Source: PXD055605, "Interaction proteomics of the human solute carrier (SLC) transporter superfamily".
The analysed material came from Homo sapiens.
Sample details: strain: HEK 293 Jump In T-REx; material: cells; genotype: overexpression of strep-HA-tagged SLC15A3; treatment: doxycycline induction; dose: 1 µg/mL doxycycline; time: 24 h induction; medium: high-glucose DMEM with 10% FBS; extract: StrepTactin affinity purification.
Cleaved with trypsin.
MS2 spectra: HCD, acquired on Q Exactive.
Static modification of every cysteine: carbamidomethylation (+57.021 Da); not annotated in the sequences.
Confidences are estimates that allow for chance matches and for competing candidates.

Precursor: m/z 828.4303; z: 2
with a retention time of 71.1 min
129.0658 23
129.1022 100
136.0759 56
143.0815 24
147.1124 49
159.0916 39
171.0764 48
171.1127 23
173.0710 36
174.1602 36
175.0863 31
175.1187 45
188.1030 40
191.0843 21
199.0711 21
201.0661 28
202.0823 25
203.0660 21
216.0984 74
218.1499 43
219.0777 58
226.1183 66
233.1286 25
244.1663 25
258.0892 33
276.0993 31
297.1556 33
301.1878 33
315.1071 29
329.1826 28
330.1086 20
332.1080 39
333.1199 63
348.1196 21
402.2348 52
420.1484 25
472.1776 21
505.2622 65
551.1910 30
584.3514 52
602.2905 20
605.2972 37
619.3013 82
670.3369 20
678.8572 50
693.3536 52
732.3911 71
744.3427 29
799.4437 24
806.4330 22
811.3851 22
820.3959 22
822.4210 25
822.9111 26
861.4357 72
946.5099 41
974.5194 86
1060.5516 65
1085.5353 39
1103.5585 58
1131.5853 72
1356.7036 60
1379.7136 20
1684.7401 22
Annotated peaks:
171.1127 b2
175.1187 y1
584.3514 y5
670.3369 y12-NH3^2
678.8572 y12^2
799.4437 y7
946.5099 y8
1060.5516 y9
1131.5853 y10
1356.7036 y12
Match: VAEPQANFNTPQALR [very strong, 99%]
Modified residues: none
Chemical formula: C72H114N22O23
Monoisotopic mass: 1654.8427 Da
Precursor error: +2.0 ppm
Cleavages seen: 8 of 14
From protein: YY1-associated protein 1 (YY1AP1, Q9H869)
Stretches of unproven order: V1-A2, P4-Q5, N9-T10, P11-L14